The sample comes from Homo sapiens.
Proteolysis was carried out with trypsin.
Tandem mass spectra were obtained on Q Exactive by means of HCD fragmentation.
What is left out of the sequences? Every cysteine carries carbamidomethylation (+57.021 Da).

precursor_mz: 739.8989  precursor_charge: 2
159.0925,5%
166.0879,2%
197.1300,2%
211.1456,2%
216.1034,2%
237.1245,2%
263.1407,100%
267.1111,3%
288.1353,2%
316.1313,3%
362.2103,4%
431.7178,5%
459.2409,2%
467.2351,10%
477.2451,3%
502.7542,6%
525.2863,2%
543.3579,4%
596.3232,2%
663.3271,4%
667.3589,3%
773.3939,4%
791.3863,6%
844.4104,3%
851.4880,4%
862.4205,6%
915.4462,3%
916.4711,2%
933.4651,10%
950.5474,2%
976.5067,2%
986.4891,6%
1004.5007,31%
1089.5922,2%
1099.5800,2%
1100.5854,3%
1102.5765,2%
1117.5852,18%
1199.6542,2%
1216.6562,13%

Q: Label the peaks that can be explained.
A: [(166.0879, "y1 +F"), (263.1407, "y2 +P"), (362.2103, "y3 +V"), (267.1111, "b2 +EH"), (477.2451, "b4 +PL"), (663.3271, "b5 +W"), (791.3863, "b6 +Q"), (862.4205, "b7 +A"), (431.7178, "b7²⁺"), (933.4651, "b8 +A"), (467.2351, "b8²⁺"), (1004.5007, "b9 +A"), (502.7542, "b9²⁺"), (1117.5852, "b10 +I"), (1216.6562, "b11 +V"), (459.2409, "b4-H2O"), (844.4104, "b7-H2O"), (915.4462, "b8-H2O"), (986.4891, "b9-H2O"), (1099.5800, "b10-H2O"), (976.5067, "a9"), (1089.5922, "a10"), (197.1300, "VP internal"), (211.1456, "PL internal"), (525.2863, "PLWQ internal"), (596.3232, "PLWQA internal"), (667.3589, "PLWQAA internal"), (159.0925, "Imm-W"), (1100.5854, "b10-H2O+i")]

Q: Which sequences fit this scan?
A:
* EHPLWQAAAIVPF: 99%

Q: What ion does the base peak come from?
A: The ion y2 gives the peak at m/z 263.1407; it corresponds to the last 2 residues (PF), charge 1+.